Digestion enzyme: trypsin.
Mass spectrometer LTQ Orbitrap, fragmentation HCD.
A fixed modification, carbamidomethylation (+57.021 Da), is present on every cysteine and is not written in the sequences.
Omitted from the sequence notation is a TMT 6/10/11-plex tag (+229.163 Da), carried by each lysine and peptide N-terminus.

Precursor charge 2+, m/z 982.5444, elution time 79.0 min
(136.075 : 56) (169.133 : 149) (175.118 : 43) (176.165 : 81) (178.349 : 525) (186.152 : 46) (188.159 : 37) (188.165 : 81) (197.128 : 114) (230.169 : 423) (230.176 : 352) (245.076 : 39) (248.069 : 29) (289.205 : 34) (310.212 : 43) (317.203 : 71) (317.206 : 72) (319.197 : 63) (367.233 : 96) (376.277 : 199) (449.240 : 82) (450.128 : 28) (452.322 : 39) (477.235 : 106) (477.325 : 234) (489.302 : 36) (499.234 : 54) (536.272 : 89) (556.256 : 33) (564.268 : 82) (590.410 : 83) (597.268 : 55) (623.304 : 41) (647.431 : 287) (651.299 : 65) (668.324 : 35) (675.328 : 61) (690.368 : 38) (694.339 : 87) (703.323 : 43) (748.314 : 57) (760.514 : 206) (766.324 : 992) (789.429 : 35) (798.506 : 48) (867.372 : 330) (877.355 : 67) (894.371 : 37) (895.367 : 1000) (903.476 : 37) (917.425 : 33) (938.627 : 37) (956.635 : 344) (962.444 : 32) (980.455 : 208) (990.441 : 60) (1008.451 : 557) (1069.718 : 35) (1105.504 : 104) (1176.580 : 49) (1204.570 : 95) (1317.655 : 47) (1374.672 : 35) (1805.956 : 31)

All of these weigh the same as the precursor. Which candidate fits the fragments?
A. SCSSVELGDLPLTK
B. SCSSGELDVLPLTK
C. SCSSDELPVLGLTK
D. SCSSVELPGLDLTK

SCSSDELPVLGLTK, listed as C.

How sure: 0.99
Labelled peaks:
ion	m/z
internal PV-CO	169.133
internal PV	197.128
tag ion	230.169
internal DE	245.076
internal CS	248.069
a1	289.205
internal LPV	310.212
b1	317.203
internal PVLG	367.233
y1	376.277
a2	449.240
internal CSSD	450.128
b2	477.235
y2	477.325
a3	536.272
b3	564.268
y3	590.410
a4	623.304
y4	647.431
b4	651.299
b5-H2O	748.314
y5	760.514
b5	766.324
a6	867.372
b6-H2O	877.355
b6	895.367
y7-H2O	938.627
y7	956.635
a7	980.455
b7-H2O	990.441
b7	1008.451
y8	1069.718
b8	1105.504
a9	1176.580
b9	1204.570
b10	1317.655
b11	1374.672